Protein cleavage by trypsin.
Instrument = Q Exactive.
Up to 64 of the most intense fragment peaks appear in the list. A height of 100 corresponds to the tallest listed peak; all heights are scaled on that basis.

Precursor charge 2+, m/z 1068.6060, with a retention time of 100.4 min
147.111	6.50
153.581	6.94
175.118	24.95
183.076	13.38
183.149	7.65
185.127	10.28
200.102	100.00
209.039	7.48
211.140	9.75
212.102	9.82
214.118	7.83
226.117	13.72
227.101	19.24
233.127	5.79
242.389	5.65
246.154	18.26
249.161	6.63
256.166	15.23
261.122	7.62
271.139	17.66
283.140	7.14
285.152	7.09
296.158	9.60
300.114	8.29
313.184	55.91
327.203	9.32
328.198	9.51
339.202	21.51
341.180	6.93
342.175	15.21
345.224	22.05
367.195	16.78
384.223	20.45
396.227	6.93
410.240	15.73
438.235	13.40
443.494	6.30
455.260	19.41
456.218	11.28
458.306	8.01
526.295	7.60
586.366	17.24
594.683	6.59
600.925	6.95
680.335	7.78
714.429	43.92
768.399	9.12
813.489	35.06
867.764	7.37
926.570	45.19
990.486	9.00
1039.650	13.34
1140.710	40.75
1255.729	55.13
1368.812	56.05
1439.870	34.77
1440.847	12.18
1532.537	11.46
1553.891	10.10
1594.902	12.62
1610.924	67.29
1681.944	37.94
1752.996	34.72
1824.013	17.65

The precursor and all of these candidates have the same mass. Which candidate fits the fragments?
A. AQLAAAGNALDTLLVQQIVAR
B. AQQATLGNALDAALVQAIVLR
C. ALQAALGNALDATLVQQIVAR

Answer: A

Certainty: 99%
Annotated peaks: 175.118 is y1 +R; 246.154 is y2 +A; 345.224 is y3 +V; 458.306 is y4 +I; 586.366 is y5 +Q; 714.429 is y6 +Q; 813.489 is y7 +V; 926.570 is y8 +L; 1039.650 is y9 +L; 1140.710 is y10 +T; 1255.729 is y11 +D; 1368.812 is y12 +L; 1439.870 is y13 +A; 1553.891 is y14 +N; 1610.924 is y15 +G; 1681.944 is y16 +A; 1752.996 is y17 +A; 1824.013 is y18 +A; 200.102 is b2 +AQ; 313.184 is b3 +L; 384.223 is b4 +A; 455.260 is b5 +A; 526.295 is b6 +A; 768.399 is b9 +GNA; 328.198 is y3-NH3; 183.076 is b2-NH3; 296.158 is b3-NH3; 367.195 is b4-NH3; 438.235 is b5-NH3; 680.335 is b8-NH3; 185.127 is internal LA; 214.118 is internal AAA; 256.166 is internal LAA; 271.139 is internal AAAG; 327.203 is internal LAAA